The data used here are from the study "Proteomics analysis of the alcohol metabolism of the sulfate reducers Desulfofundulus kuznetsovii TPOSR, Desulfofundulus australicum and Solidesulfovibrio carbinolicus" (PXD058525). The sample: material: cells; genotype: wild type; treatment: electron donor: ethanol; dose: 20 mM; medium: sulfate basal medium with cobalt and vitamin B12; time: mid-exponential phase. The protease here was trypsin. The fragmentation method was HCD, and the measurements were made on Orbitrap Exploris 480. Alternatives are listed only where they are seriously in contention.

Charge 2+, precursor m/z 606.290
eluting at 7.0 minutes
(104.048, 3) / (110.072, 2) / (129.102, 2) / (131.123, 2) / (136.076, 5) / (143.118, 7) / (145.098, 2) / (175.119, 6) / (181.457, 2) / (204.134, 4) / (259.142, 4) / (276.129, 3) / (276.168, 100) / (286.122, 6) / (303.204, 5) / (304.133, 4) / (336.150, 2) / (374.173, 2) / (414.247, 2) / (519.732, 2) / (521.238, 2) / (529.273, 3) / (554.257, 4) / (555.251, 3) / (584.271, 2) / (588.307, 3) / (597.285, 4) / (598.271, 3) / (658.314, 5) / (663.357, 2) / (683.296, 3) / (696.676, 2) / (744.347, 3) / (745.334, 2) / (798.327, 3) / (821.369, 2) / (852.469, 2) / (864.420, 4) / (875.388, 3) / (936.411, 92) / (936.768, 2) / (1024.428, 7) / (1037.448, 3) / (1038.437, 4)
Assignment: AVSRDEYDTR [99%]
Modified residues: none
Monoisotopic mass: 1210.5578 Da
Bond coverage: 7 of 9
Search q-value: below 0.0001
Source protein: Efflux transporter periplasmic adaptor subunit (C3Y92_18230, A0A4P6HUB8)
Fragment matches: 276.17 (y2), 936.41 (b8), 1024.43 (y8-NH3), 143.12 (a2), 175.12 (y1), 658.31 (b6), 136.08 (imm(Y)), 597.29 (precursor-H2O++), 259.14 (y2-NH3), 554.26 (y4), 529.27 (b5), 683.30 (y5), 1037.45 (b9), 798.33 (y6), 414.25 (b4), 821.37 (b7), 521.24 (y8++), 374.17 (y3-NH3)